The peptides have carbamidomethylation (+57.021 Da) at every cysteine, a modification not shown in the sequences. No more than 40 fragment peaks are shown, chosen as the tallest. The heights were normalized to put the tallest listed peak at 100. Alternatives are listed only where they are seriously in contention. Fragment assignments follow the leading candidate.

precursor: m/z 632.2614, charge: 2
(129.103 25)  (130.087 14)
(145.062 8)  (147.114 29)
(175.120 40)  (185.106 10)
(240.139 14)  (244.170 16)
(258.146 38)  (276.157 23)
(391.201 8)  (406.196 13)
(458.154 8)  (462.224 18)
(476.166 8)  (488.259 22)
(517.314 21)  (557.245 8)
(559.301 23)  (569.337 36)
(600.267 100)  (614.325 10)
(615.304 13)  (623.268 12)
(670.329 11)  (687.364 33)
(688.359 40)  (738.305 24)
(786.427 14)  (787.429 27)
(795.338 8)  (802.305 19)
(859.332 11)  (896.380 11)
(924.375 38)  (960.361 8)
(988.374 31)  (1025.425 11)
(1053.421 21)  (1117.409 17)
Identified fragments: precursor-CH4SO++ at 600.267, y(2)-H2O+ at 258.146, b(8)-CH4SO+ at 924.375, b(8)+ at 988.374, y(1)+ at 147.114, y(1)-H2O+ at 129.103, y(2)+ at 276.157, b(9)-CH4SO+ at 1053.421, b(6)+ at 802.305, y(4)+ at 462.224, b(9)+ at 1117.409, y(1)-NH3+ at 130.087, precursor-H2O++ at 623.268, b(7)+ at 859.332, b(1)+ at 185.106, b(7)-CH4SO+ at 795.338
Match: [Formyl]-RPM[Oxidation]EEDGEEK (confidence 0.80)
Measured neutral mass: 1262.508 Da

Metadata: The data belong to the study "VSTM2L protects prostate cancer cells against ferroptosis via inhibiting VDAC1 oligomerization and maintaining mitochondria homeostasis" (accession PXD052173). The sample originates from Homo sapiens. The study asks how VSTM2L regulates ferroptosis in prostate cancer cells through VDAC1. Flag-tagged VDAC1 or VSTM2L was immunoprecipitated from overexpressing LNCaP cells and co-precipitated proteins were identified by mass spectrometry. Sample conditions: strain: LNCaP; material: cells; health: prostate cancer; genotype: overexpression of Flag-VDAC1; treatment: anti-Flag pull-down of VDAC1; extract: anti-Flag immunoprecipitate, gel bands. Digestion was done with trypsin. Instrument: Q Exactive HF; fragmentation: HCD.